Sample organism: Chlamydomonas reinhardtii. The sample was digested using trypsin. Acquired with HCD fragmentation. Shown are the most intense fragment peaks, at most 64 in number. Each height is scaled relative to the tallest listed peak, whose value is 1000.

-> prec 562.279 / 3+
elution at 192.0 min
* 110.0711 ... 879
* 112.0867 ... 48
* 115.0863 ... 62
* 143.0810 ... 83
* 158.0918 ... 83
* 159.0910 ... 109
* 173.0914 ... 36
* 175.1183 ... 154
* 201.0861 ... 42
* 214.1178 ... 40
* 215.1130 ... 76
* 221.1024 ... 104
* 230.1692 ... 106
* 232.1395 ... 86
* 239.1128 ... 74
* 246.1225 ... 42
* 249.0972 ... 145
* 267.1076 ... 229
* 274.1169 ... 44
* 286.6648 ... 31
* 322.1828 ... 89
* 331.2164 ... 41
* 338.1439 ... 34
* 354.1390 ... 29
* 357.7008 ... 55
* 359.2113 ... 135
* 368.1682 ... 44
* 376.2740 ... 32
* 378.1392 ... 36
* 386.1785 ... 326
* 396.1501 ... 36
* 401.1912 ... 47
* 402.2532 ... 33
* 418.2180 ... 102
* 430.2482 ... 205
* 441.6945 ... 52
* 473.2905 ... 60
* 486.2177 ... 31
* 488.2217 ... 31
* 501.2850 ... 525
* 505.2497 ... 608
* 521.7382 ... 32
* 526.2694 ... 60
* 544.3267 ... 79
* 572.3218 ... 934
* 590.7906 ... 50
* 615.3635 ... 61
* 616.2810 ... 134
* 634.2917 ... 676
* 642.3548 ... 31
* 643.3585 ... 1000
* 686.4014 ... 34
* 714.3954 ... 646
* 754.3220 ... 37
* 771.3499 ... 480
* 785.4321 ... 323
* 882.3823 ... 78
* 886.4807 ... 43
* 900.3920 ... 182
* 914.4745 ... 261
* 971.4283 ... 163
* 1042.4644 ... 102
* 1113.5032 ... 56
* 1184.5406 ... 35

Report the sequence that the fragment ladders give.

Precursor neutral mass is 1683.815 Da (m/z 562.279, charge state 3+).

y series | from C-terminus | start H2O + H+ (19.018):
y1 175.1183: +156.1005 = R
y2 232.1395: +57.0212 = G
y3 418.2180: +186.0785 = W
y4 505.2497: +87.0317 = S
y5 634.2917: +129.0420 = E
y6 771.3499: +137.0582 = H
y7 900.3920: +129.0421 = E
y8 971.4283: +71.0363 = A
y9 1042.4644: +71.0361 = A
y10 1113.5032: +71.0388 = A
y11 1184.5406: +71.0374 = A
From the last y ion to the intact peptide (MH+): 500.28 = possibly D + R, after taking off the terminal +229.16 (order not shown)

Start at 1.007 (a proton) and follow the b series from the N-terminus:
b1 359.2113: +358.2040 = E with the terminal +229.16
b2 430.2482: +71.0369 = A
b3 501.2850: +71.0368 = A
b4 572.3218: +71.0368 = A
b5 643.3585: +71.0367 = A
b6 714.3954: +71.0369 = A
b7 785.4321: +71.0367 = A
b8 914.4745: +129.0424 = E

Answer: the peptide is (+229.16)-EAAAAAAEHESWGR, with calculated mass 1683.817 Da.

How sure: 99%
Explained peaks: y(1) 175.1183 | y(2) 232.1395 | y(3) 418.2180 | y(4) 505.2497 | y(5) 634.2917 | y(6) 771.3499 | y(6)^2 386.1785 | y(7) 900.3920 | y(8) 971.4283 | y(8)^2 486.2177 | y(9) 1042.4644 | y(9)^2 521.7382 | y(10) 1113.5032 | y(11) 1184.5406 | b(1) 359.2113 | b(2) 430.2482 | b(3) 501.2850 | b(4) 572.3218 | b(5) 643.3585 | b(6) 714.3954 | b(7) 785.4321 | b(8) 914.4745 | b(9)^2 526.2694 | b(10)^2 590.7906 | y(1)-NH3 158.0918 | y(2)-NH3 215.1130 | y(3)-NH3 401.1912 | y(4)-NH3 488.2217 | y(5)-H2O 616.2810 | y(6)-NH3 754.3220 | y(7)-H2O 882.3823 | y(7)-H2O^2 441.6945 | a(1) 331.2164 | a(2) 402.2532 | a(3) 473.2905 | a(4) 544.3267 | a(5) 615.3635 | a(6) 686.4014 | a(8) 886.4807 | int. AA-CO 115.0863 | int. AA 143.0810 | int. AE-CO 173.0914 | int. AE 201.0861 | int. AAA 214.1178 | int. EH-CO 239.1128 | int. SW-CO 246.1225 | int. EH-H2O 249.0972 | int. EH 267.1076 | int. SW 274.1169 | int. AEH 338.1439 | int. HES 354.1390 | int. EHE-H2O 378.1392 | int. EHE 396.1501 | immonium H 110.0711 | immonium R-NH3 112.0867 | immonium W 159.0910 | intact tag 230.1692